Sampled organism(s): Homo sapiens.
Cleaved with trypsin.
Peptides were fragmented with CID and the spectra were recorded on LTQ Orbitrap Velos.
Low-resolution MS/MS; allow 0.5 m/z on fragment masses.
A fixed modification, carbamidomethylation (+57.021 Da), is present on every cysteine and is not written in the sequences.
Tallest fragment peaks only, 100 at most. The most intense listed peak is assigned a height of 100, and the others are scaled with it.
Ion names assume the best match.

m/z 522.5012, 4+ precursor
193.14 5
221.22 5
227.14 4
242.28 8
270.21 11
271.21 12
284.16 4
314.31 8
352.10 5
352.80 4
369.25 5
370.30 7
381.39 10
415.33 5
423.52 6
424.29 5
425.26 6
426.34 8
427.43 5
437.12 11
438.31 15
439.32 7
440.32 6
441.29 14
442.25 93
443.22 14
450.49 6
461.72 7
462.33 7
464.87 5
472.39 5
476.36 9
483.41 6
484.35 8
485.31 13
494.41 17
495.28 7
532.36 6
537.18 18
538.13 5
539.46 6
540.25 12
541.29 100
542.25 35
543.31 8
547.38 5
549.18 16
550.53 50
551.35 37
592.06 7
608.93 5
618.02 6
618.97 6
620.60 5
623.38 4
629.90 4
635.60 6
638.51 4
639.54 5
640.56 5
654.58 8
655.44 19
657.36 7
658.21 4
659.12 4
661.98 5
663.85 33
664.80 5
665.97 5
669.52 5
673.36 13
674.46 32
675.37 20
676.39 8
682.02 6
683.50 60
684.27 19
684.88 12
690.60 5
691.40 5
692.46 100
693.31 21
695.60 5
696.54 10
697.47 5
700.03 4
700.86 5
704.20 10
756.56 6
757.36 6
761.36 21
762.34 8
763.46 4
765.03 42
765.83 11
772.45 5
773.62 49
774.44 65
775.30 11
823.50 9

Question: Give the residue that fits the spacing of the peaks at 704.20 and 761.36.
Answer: gap=57.16; residue=glycine (G); residue mass=57.02

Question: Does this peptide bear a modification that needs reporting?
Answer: Yes, modified as follows: a heavy SILAC label on K6 and a heavy SILAC label on R17.

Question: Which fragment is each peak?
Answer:
b12++	692.46
y4	541.29
y3	442.25
b12-H2O++	683.50
b9++	550.53
b13++	773.62
b13-H2O++	765.03
y4 isotope	542.25
b11++	663.85
y6	761.36
y8++	494.41
y3 isotope	443.22
b8++ or y8-H2O++	485.31
y4++	271.21
y6++ or b3	381.39
y5	704.20
b14++	823.50
b8-H2O++	476.36
y2	314.31
y6 isotope	762.34

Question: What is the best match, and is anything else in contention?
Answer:
  QHDFFK[Label:13C(6)15N(2)]SAMPEGYVQER[Label:13C(6)15N(4)], probability 99%